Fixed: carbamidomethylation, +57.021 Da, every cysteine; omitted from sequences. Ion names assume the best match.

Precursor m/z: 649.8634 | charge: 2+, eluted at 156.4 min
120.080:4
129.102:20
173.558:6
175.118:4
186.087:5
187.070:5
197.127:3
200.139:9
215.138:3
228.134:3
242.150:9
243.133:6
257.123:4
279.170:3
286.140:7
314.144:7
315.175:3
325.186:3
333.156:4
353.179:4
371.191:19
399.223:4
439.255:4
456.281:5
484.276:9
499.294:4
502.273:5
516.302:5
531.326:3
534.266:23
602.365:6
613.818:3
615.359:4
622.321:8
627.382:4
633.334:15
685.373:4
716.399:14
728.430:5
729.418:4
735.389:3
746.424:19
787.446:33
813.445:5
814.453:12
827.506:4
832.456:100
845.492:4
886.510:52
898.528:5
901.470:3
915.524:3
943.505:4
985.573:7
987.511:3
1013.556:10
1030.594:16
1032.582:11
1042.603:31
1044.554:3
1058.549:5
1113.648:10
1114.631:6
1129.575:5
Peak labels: y1+ 175.12 | b2+ 186.09 | internal AGV 228.13 | b3+ 257.12 | b4+ 314.14 | y4+ 502.27 | y5+ 615.36 | y6+ 716.40 | y7+ 787.45 | y8+ 886.51 | y9+ 985.57 | y10+ 1042.60 | y11+ 1113.65
Candidate: NAAGVVATIVNNR
Est. probability: 0.99
Mods: none
Calculated mass: 1297.7102 Da
Explained intensity: 29%
Backbone bonds with an ion: 9 of 12
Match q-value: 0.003
Observed mass: 1297.712 Da
Order not fixed by the main ion series: N1-A2, V10-N12

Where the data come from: Sampled organism(s): Schaalia odontolytica. Experimental condition: material: cell wall; medium: brain heart infusion (BHI) broth; time: 24 h growth; extract: mutanolysin-released cell wall proteins. Cleavage enzyme: trypsin. Spectra were acquired on Orbitrap Fusion.